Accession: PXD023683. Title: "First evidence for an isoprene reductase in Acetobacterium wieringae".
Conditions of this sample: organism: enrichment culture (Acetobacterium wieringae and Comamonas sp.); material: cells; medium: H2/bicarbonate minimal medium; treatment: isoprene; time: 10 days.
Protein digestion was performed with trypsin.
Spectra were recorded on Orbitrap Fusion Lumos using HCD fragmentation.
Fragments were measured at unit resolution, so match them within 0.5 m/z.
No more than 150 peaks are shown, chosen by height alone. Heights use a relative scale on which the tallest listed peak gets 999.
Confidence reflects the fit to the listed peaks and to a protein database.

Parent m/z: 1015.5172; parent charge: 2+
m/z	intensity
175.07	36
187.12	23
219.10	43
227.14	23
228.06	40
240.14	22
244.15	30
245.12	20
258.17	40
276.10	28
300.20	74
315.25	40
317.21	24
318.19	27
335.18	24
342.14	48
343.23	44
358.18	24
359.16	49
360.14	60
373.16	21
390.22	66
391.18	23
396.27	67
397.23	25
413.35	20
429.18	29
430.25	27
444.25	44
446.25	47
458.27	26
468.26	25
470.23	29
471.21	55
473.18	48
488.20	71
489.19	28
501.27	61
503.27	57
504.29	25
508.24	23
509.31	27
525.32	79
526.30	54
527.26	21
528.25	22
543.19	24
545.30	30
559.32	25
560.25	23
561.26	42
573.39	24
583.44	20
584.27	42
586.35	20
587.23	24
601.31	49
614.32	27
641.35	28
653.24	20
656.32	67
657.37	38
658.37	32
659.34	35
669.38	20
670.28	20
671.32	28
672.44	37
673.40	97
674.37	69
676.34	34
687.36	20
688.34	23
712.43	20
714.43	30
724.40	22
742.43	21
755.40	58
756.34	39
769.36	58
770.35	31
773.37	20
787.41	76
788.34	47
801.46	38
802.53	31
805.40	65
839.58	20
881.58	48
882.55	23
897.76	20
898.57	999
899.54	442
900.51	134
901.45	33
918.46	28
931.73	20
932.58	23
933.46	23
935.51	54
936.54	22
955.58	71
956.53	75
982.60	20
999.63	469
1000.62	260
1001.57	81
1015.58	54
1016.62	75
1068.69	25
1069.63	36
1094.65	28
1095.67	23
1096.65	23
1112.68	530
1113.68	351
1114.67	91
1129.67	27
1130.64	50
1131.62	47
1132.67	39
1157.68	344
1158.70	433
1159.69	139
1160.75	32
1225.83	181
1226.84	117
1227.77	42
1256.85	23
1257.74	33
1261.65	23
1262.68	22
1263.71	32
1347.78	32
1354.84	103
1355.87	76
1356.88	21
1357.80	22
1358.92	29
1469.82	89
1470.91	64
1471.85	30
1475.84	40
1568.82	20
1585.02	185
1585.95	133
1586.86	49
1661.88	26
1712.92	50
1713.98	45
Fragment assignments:
- 390.22: y(3)+ +NTR
- 503.27: y(4)+ +I
- 673.40: y(6)+ +GL
- 801.46: y(7)+ +Q
- 898.57: y(8)+ +P
- 999.63: y(9)+ +T
- 1112.68: y(10)+ +L
- 1225.83: y(11)+ +I
- 1354.84: y(12)+ +E
- 1469.82: y(13)+ +D
- 1585.02: y(14)+ +D
- 1712.92: y(15)+ +Q
- 219.10: b(2)+ +MS
- 318.19: b(3)+ +V
- 446.25: b(4)+ +Q
- 561.26: b(5)+ +D
- 676.34: b(6)+ +D
- 805.40: b(7)+ +E
- 918.46: b(8)+ +I
- 1357.80: b(12)+
- 258.17: y(2)-H2O+
- 881.58: y(8)-NH3+
- 982.60: y(9)-NH3+
- 1094.65: y(10)-H2O+
- 300.20: b(3)-H2O+
- 429.18: b(4)-NH3+
- 543.19: b(5)-H2O+
- 659.34: b(6)-NH3+
- 787.41: b(7)-H2O+
- 391.18: y(3)+ 13C
- 504.29: y(4)+ 13C
- 882.55: y(8)-NH3+ 13C
- 899.54: y(8)+ 13C
- 1000.62: y(9)+ 13C
- 1113.68: y(10)+ 13C
- 1226.84: y(11)+ 13C
- 1355.87: y(12)+ 13C
- 1470.91: y(13)+ 13C
- 1585.95: y(14)+ 13C
- 1713.98: y(15)+ 13C
Peptide matches:
  MSVQDDEILTPQGLINTR (prob. 0.99)
PTMs: none
Explained intensity: 52%
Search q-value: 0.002